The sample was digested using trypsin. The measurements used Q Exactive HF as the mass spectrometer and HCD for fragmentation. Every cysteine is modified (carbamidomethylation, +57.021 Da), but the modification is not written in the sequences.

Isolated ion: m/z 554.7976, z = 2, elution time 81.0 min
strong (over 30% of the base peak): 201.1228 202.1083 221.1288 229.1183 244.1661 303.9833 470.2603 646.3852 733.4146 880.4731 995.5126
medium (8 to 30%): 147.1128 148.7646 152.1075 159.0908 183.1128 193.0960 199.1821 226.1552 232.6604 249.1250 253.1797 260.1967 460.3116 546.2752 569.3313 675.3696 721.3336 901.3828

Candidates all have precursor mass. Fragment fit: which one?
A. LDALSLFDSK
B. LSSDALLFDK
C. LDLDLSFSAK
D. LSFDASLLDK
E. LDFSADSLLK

The answer is E.

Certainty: 99%
Labelled peaks: 147.1128: y(1)+ +K, 260.1967: y(2)+ +L, 460.3116: y(4)+ +SL, 646.3852: y(6)+ +AD, 733.4146: y(7)+ +S, 880.4731: y(8)+ +F, 995.5126: y(9)+ +D, 229.1183: b(2)+ +LD, 201.1228: a(2)+, 546.2752: precursor-NH3++